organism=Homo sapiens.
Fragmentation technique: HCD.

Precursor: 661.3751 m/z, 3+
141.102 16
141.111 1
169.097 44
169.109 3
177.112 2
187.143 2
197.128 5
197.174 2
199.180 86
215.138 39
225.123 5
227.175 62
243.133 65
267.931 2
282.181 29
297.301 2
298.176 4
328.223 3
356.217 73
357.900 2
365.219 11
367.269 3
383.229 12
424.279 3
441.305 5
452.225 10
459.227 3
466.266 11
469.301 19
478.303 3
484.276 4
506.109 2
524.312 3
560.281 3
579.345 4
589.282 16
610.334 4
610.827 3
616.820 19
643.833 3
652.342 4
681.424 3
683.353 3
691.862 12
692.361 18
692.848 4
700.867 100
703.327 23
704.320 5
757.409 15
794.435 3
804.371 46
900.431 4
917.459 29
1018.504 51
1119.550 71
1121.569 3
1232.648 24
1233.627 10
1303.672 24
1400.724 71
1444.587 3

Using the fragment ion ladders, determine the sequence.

The neutral mass of the precursor (m/z 661.3751, 3+) is 1981.103 Da.

y series, reading in from the C-terminus, initial value water plus a proton (19.018):
y? 452.225: +433.207 = a gap (residues unknown)
y? 589.282: +137.057 = H
y? 703.327: +114.045 = N
y? 804.371: +101.044 = T
y? 917.459: +113.088 = L/I
y? 1018.504: +101.045 = T
y? 1119.550: +101.046 = T
y? 1232.648: +113.098 = L/I
y? 1303.672: +71.024 = A
y? 1400.724: +97.052 = P
End of the y ladder to MH+: 581.39 = a gap (residues unknown)

b series, reading in from the N-terminus, initial value a proton (1.007):
b2 227.175: +226.168 = maybe L/I + L/I
b3 356.217: +129.042 = E
b4 469.301: +113.084 = L/I

Across the two ladders, b 469.301 to the complement of y 1400.724: 113.09 = L/I

Reading, N- to C-terminus: [226.168]ELLPALTTLTNH[433.207] (unresolved stretches are given as masses). Any L could be I.

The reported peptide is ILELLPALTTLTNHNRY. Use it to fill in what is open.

Gap 226.168 -> IL (226.168)
Gap 433.207 -> NRY (433.207)
Calculated mass 1981.100 Da; observed 1981.103 Da.

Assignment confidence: 99%
What each peak is: 452.225: y3, 589.282: y4, 703.327: y5, 804.371: y6, 917.459: y7, 459.227: y7(2+), 1018.504: y8, 1119.550: y9, 560.281: y9(2+), 1232.648: y10, 616.820: y10(2+), 1303.672: y11, 652.342: y11(2+), 1400.724: y12, 700.867: y12(2+), 757.409: y13(2+), 227.175: b2, 356.217: b3, 469.301: b4, 900.431: y7-NH3, 643.833: y11-NH3(2+), 691.862: y12-H2O(2+), 692.361: y12-NH3(2+), 199.180: a2, 328.223: a3, 441.305: a4, 141.102: int. PA-CO, 169.097: int. PA, 187.143: int. LT-CO, 197.128: int. LT-H2O, 215.138: int. LT, 225.123: int. LE-H2O, 243.133: int. LE, 282.181: int. LPA, 383.229: int. PALT, 484.276: int. PALTT